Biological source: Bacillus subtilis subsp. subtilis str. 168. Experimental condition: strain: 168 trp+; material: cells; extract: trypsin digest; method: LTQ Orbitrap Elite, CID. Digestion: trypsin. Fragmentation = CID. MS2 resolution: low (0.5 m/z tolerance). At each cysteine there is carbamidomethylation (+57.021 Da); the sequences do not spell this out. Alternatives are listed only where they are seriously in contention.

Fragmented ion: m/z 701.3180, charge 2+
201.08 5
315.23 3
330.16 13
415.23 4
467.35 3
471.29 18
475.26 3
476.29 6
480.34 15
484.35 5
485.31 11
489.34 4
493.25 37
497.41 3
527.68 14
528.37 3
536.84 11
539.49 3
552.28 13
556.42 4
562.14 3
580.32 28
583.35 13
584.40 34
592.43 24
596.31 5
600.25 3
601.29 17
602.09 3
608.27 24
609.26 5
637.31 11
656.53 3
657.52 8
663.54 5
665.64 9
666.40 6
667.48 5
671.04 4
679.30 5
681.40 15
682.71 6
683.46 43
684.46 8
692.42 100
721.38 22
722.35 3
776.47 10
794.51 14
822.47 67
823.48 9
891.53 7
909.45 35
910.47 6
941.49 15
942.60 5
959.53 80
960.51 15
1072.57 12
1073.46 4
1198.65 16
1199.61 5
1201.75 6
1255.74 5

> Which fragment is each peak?
b2 at 201.08, y3-H2O at 315.23, b3 at 330.16, a4 at 415.23, y8-H2O++ at 471.29, y4-H2O at 475.26, y4-NH3 at 476.29, y8++ at 480.34, y4 at 493.25, y9++ at 536.84, a5 at 552.28, b5 at 580.32, y10-H2O++ at 592.43, y10++ at 601.29, y5 at 608.27, y5 13C at 609.26, b6 at 681.40, precursor-H2O++ at 692.42, y6 at 721.38, y6 13C at 722.35, b7-H2O at 776.47, b7 at 794.51, y7 at 822.47, y7 13C at 823.48, b8-H2O at 891.53, b8 at 909.45, b8 13C at 910.47, y8-H2O at 941.49, y8-H2O 13C at 942.60, y8 at 959.53, y8 13C at 960.51, y9 at 1072.57, y9 13C at 1073.46, b10 at 1198.65, b10 13C at 1199.61, y10 at 1201.75

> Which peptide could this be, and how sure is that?
#1 AEEIHTIDCEGK	almost certain

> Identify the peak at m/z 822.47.
m/z 822.47, ion y7, the last 7 residues (TIDCEGK), charge 1+.

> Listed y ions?
y4, y5, y6, y7, y8, y9 and y10.

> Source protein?
Putative adenine deaminase YerA (yerA, O34909), residues 66 to 77.